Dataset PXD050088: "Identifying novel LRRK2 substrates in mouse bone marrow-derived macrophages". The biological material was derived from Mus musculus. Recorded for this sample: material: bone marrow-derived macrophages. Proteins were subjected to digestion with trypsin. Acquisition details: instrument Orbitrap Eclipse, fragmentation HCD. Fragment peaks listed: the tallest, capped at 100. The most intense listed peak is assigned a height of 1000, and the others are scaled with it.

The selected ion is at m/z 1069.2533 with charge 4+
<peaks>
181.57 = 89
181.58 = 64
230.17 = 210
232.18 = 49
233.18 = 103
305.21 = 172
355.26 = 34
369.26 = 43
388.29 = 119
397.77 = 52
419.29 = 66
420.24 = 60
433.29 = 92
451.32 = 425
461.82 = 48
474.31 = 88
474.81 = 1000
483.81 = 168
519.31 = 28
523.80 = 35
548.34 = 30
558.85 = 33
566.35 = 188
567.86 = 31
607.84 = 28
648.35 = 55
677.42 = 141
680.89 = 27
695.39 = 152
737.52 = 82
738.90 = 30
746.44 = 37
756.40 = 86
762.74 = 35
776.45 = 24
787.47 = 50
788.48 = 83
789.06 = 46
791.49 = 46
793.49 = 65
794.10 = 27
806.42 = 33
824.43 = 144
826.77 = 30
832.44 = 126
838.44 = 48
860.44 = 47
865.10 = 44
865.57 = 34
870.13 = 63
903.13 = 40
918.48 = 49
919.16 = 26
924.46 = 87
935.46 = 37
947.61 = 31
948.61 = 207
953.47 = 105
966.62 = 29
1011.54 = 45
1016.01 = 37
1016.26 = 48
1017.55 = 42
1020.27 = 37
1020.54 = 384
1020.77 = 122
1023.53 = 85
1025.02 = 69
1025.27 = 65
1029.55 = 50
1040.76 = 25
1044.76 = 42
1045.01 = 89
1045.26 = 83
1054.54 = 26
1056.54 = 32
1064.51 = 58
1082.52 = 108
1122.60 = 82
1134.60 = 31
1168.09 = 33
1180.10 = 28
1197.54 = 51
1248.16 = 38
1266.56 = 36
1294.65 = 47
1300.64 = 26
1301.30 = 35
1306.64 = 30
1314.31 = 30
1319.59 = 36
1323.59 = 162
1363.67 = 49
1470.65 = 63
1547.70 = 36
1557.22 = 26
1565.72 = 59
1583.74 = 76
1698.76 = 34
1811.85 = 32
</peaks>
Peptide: (tmtpro)-K(tmtpro)GAT(ph)PAEDDEDK(tmtpro)DIDLFGS(ph)DEEEEDK(tmtpro) (very strong, 99%)
Elemental formula: C151[13C]28H283N33[15N]8O73P2
Mass error: -0.7 ppm
Intensity explained: 51%
Backbone bonds with an ion: 14 of 25
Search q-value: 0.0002
Organism: Mus musculus
Observed mass: 4272.984 Da
Order not fixed by the main ion series: P5-A6, E7-D13, I14-D15, L16-S19
Assigned peaks: 451.32: y1, 566.35: y2, 695.39: y3, 824.43: y4, 953.47: y5, 1082.52: y6, 1197.54: y7, 737.52: b1, 369.26: b1++, 397.77: b2++, 865.57: b3, 433.29: b3++, 523.80: b4++, 607.84: b6++, 789.06: b13+++, 865.10: b15+++, 548.34: y2-H2O, 806.42: y4-H2O, 935.46: y5-H2O, 1064.51: y6-H2O, 1266.56: y8-H3PO4, 1323.59: y9-H3PO4, 1470.65: y10-H3PO4, 1583.74: y11-H3PO4, 1698.76: y12-H3PO4, 1811.85: y13-H3PO4, 1180.10: y15-H3PO4++, 1565.72: y22-H3PO4++, 948.61: b4-H3PO4, 474.81: b4-H3PO4++, 558.85: b6-H3PO4++, 680.89: b8-H3PO4++, 860.44: b11-H3PO4++, 1248.16: b15-H3PO4++, 1044.76: precursor-H3PO4++++, 776.45: int DK(tmtpro)DI, 305.21: intact tag, 1045.01: precursor-H3PO4++++ isotope, 1045.26: precursor-H3PO4++++ 2nd isotope